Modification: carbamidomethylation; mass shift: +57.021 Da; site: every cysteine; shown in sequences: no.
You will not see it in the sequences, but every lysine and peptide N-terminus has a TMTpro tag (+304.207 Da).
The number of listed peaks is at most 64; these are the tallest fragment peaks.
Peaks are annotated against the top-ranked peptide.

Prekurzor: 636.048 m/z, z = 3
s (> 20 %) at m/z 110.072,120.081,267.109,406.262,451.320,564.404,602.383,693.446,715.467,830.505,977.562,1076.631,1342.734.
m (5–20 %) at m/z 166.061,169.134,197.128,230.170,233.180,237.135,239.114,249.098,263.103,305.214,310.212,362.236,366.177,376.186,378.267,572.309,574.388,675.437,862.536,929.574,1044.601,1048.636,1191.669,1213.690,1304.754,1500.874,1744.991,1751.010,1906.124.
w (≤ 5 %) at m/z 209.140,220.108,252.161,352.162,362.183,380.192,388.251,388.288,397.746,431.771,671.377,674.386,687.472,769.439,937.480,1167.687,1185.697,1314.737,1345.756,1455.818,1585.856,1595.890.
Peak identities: y(1) = 451.320; y(2) = 564.404; y(3) = 693.446; y(4) = 830.505; y(5) = 929.574; y(6) = 1044.601; y(7) = 1191.669; y(8) = 1304.754; y(10) = 1500.874; b(1) = 406.262; b(3) = 602.383; b(4) = 715.467; b(5) = 862.536; b(6) = 977.562; b(7) = 1076.631; b(8) = 1213.690; b(9) = 1342.734; b(10) = 1455.818; y(3)-H2O = 675.437; a(1) = 378.267; a(3) = 574.388; a(4) = 687.472; a(7) = 1048.636; a(8) = 1185.697; a(9) = 1314.737; precursor = 1906.124; int. PV-CO = 169.134; int. PV = 197.128; int. VH-CO = 209.140; int. VH = 237.135; int. HE-CO = 239.114; int. HE-H2O = 249.098; int. FD = 263.103; int. HE = 267.109; int. PVL = 310.212; int. DVH = 352.162; int. HEI-H2O = 362.183; int. VHE = 366.177; int. LFD = 376.186; int. HEI = 380.192; int. PVLFD = 572.309; int. PVLFDV = 671.377; H immonium = 110.072; F immonium = 120.081; intact tag = 305.214
Best candidate: TPVLFDVHEIK (0.99)
Mods: only the fixed ones; Formula: C77[13C]14H146N16[15N]4O23; Matched intensity: 91%; Bonds covered: 9 of 10; Protein: Annexin (ANXA11, A0A9F5MTK6); Observed mass: 1905.122 Da; Residues the ladder does not order: P2-V3

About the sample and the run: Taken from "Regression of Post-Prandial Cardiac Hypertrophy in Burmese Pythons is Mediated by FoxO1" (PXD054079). The origin of the sample is Python bivittatus. The sample: material: heart ventricle tissue; mixed: pooled feeding timepoints (TMT multiplex). The digesting enzyme was trypsin. Tandem mass spectra were obtained on Q Exactive HF-X. Peaks come from MaxQuant's processed lists, in which most multiply charged fragments are given as 1+.